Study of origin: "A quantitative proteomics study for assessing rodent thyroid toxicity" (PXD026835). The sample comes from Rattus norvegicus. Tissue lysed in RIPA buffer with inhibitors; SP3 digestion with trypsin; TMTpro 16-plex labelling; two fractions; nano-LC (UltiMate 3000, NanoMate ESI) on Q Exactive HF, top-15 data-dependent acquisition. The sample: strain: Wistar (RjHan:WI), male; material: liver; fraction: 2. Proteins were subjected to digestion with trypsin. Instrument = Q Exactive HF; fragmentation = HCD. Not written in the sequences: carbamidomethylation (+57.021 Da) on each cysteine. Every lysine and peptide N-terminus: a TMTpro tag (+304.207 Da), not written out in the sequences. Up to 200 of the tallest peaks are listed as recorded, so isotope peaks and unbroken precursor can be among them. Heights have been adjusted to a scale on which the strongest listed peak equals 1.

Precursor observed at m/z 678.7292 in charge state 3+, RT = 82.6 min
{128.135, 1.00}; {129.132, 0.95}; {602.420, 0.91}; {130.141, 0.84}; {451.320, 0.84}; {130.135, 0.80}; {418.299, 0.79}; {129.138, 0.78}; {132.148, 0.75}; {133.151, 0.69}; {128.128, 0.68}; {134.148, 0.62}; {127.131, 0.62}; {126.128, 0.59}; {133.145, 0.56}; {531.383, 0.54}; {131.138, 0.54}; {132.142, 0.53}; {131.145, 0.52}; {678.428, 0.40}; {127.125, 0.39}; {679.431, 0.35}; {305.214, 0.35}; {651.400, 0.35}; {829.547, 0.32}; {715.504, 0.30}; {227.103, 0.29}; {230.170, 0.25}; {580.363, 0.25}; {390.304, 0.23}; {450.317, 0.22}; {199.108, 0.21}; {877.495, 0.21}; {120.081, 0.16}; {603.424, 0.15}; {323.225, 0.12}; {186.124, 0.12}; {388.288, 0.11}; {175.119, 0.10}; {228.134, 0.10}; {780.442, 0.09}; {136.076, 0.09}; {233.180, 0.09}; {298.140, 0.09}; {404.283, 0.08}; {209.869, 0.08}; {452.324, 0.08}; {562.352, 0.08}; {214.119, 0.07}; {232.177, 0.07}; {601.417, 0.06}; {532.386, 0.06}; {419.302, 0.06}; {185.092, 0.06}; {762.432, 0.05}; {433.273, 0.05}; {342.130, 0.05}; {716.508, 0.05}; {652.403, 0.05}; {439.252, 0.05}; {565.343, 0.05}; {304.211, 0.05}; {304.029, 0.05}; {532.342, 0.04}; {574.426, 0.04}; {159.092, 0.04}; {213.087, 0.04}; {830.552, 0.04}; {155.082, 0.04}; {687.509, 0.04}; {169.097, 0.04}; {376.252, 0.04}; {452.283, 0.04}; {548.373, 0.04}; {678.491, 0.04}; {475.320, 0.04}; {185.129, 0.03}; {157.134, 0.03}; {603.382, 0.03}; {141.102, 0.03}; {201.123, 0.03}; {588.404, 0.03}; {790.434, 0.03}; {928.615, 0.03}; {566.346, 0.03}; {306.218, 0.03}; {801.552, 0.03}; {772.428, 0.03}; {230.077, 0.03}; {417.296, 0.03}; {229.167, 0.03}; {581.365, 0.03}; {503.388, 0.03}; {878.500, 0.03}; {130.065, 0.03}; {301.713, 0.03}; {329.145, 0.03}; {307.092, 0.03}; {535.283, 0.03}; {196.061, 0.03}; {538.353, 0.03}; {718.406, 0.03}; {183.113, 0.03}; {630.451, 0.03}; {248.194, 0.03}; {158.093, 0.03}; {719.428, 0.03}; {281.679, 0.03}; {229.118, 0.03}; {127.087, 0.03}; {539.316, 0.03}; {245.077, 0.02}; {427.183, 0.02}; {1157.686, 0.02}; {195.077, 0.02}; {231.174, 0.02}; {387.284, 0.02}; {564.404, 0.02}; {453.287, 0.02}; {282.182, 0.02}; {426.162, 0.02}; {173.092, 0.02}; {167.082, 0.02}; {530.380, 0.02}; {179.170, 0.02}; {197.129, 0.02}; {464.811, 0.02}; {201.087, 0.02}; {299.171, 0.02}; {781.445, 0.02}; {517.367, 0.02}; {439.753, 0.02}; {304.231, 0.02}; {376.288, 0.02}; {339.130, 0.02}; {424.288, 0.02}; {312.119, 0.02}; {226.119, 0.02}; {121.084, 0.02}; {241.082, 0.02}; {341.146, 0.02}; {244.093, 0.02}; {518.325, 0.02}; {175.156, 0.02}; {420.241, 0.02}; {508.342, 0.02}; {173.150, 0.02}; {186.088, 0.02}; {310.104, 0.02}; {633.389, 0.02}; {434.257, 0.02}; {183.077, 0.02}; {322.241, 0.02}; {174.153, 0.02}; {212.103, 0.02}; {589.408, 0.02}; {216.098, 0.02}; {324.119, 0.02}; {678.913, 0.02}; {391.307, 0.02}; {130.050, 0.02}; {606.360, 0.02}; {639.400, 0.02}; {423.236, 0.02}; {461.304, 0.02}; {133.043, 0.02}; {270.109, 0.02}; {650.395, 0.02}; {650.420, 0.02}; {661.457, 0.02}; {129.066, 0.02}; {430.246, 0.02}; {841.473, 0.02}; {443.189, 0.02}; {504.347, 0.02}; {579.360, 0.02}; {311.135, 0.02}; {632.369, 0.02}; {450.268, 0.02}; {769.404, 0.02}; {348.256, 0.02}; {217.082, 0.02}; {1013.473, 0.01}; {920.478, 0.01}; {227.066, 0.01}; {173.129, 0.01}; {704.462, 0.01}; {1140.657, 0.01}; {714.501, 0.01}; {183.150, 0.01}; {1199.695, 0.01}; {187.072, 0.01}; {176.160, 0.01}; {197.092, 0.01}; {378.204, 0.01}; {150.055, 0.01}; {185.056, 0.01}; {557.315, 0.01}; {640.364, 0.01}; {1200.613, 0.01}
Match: IIAINVNDPEAEK
Certainty: almost certain
Mods: only the fixed ones
Elemental formula: C78[13C]14H154N18[15N]4O28
Intensity explained: 79%
Bonds covered: 11 of 12
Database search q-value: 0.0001
Source protein: inorganic diphosphatase (Ppa2, D4A830)
Residues: 199-211
Taxon: Rattus norvegicus
Observed mass: 2033.166 Da
Peaks accounted for: 126.128 is tag reporter | 127.125 is tag reporter | 127.131 is tag reporter | 128.128 is tag reporter | 128.135 is tag reporter | 129.132 is tag reporter | 129.138 is tag reporter | 130.135 is tag reporter | 130.141 is tag reporter | 131.138 is tag reporter | 131.145 is tag reporter | 132.142 is tag reporter | 132.148 is tag reporter | 133.145 is tag reporter | 133.151 is tag reporter | 134.148 is tag reporter | 157.134 is int(IA-CO) | 173.092 is int(EA-CO) | 183.077 is int(EA-H2O) | 185.092 is int(DP-CO) | 185.129 is int(IA) | 186.124 is int(NV-CO) | 199.108 is int(PE-CO) | 201.087 is int(EA) | 213.087 is int(DP) | 214.119 is int(NV) | 227.103 is int(PE) | 228.134 is int(IN) | 230.077 is int(ND) | 281.679 is y2-H2O++ | 298.140 is int(PEA) | 299.171 is int(AIN) | 305.214 is cleaved tag | 306.218 is cleaved tag 13C | 324.119 is int(DPE-H2O) | 329.145 is int(VND) | 342.130 is int(DPE) | 390.304 is a1 | 391.307 is a1 13C | 418.299 is b1 | 419.302 is b1 13C | 427.183 is int(PEAE) | 430.246 is y5-H2O++ | 439.252 is y5++ | 439.753 is y5++ 13C | 443.189 is int(NVND) | 451.320 is y1 | 452.324 is y1 13C | 503.388 is a2 | 531.383 is b2 | 532.386 is b2 13C | 562.352 is y2-H2O | 574.426 is a3 | 580.363 is y2 | 581.365 is y2 13C | 602.420 is b3 | 603.424 is b3 13C | 633.389 is y3-H2O | 651.400 is y3 | 652.403 is y3 13C | 687.509 is a4 | 715.504 is b4 | 716.508 is b4 13C | 762.432 is y4-H2O | 780.442 is y4 | 781.445 is y4 13C | 801.552 is a5 | 829.547 is b5 | 830.552 is b5 13C | 877.495 is y5 | 878.500 is y5 13C | 928.615 is b6 | 1140.657 is b8-NH3 | 1157.686 is b8